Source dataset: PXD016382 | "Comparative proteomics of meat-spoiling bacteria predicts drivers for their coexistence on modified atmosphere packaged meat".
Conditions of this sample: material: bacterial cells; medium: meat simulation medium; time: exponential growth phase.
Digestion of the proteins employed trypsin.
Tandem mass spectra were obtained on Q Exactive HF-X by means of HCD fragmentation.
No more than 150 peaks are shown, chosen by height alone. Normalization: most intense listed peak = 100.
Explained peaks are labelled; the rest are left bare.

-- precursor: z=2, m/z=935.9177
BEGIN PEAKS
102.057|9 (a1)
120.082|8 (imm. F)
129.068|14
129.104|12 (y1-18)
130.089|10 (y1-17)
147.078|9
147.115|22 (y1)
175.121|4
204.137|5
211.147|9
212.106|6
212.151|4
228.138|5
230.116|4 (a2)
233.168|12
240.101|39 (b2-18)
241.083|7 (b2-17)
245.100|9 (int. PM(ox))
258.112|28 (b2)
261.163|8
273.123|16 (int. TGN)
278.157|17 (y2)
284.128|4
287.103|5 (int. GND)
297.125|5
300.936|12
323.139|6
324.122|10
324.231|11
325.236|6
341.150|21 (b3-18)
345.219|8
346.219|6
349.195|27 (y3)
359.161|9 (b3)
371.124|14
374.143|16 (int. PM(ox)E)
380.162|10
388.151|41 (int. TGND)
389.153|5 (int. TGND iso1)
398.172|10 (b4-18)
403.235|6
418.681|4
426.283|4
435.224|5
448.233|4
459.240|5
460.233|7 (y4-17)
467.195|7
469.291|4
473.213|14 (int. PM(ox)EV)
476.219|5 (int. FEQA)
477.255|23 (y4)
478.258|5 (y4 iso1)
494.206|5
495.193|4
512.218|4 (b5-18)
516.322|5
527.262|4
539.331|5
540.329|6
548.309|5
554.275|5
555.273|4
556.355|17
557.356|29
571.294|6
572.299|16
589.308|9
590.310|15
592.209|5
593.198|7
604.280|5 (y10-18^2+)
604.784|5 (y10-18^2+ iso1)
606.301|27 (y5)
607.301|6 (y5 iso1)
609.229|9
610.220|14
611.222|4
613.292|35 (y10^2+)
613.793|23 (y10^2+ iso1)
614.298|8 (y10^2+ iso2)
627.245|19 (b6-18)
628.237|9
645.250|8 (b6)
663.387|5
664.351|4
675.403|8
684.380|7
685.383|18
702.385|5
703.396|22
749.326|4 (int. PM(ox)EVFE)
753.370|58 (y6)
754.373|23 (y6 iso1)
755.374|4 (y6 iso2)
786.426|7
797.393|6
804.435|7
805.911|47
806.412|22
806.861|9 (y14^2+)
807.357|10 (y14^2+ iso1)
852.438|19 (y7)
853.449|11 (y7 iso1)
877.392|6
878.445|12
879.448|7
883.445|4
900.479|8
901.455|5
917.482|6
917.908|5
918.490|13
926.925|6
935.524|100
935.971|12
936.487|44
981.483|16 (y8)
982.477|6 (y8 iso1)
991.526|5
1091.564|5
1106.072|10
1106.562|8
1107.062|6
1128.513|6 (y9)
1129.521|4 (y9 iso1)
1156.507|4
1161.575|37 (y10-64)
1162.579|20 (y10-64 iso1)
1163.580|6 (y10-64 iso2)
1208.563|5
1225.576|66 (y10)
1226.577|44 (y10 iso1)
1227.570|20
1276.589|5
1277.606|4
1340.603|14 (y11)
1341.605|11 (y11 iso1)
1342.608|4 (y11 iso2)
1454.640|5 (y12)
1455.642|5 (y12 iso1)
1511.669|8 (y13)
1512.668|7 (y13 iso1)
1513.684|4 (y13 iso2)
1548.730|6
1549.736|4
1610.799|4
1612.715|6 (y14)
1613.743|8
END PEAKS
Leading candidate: EQTGNDPM(ox)EVFEQAMK picked at isotope +1
Certainty: fairly confident, 90%
Alternative assignments: none found
Formula: C77H120N20O30S2; Share of listed intensity explained: 51%